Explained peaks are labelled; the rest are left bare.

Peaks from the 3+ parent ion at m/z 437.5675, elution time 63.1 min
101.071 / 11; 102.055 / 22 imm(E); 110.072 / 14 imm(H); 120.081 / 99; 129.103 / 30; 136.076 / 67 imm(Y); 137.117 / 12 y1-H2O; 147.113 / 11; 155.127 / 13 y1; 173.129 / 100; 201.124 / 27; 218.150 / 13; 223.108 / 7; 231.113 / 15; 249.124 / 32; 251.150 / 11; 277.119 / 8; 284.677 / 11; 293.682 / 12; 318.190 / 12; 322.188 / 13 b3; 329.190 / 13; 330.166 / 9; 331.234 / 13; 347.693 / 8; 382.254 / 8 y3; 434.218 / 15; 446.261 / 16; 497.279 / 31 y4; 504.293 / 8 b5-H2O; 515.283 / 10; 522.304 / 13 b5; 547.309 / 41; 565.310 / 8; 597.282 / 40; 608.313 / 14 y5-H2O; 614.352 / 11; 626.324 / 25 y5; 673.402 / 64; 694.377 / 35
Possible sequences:
- AIHLSYEDNLK(+8): 99%
Modified residues: a heavy SILAC label on K11 | Share of listed intensity explained: 26% | Cleavages seen: 6 of 10 | Species: Drosophila melanogaster

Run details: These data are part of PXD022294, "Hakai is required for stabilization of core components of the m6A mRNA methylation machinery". In terms of species, the sample is from Drosophila melanogaster. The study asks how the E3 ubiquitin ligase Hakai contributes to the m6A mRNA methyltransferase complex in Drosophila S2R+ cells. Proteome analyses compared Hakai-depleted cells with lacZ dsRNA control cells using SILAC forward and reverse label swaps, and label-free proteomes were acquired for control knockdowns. Recorded for this sample: strain: S2R+; material: cells; silac mix: Hakai knockdown (heavy) vs lacZ control knockdown (light), forward. The digestion used trypsin. Tandem mass spectra were obtained on Q Exactive Plus by means of HCD fragmentation.